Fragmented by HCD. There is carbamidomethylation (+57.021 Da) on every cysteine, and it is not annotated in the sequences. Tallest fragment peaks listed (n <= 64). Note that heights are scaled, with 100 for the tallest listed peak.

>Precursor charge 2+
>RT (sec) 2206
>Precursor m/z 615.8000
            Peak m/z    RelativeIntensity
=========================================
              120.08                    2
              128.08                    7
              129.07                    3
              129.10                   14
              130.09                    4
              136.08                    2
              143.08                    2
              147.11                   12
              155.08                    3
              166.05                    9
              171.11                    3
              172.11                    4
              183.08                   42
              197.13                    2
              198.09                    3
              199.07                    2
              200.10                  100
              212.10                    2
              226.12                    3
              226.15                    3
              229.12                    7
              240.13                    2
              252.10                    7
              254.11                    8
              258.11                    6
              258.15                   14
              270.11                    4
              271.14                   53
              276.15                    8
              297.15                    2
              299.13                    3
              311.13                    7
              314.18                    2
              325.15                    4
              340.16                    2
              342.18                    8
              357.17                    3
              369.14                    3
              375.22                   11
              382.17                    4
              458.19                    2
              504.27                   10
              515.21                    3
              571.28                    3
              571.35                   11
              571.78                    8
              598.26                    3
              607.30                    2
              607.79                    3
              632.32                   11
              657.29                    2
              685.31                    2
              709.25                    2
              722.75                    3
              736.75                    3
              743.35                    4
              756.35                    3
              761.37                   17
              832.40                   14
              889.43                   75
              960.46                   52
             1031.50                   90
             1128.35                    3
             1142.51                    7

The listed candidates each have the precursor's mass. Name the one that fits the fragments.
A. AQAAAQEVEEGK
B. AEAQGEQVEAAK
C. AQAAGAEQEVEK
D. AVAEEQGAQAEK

C: AQAAGAEQEVEK. b and y ion matches: 7 for A, 1 for B, 13 for C and 5 for D.

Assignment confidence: 0.99
Explained peaks: 200.10 [b2]; 1031.50 [y10]; 889.43 [y8]; 271.14 [b3]; 960.46 [y9]; 183.08 [b2-NH3]; 761.37 [y6]; 258.15 [y2-H2O]; 129.10 [y1-H2O]; 832.40 [y7]; 147.11 [y1]; 632.32 [y5]; 375.22 [y3]; 504.27 [y4]; 276.15 [y2]; 254.11 [b3-NH3]; 342.18 [b4]; 229.12 [EV internal]; 258.11 [EQ internal]; 325.15 [b4-NH3]; 382.17 [b5-NH3]; 172.11 [a2]; 130.09 [y1-NH3]; 357.17 [QEV internal]; 129.07 [AG internal]; 571.28 [y11-H2O++]; 314.18 [a4]; 143.08 [AA internal]; 458.19 [AEQE internal]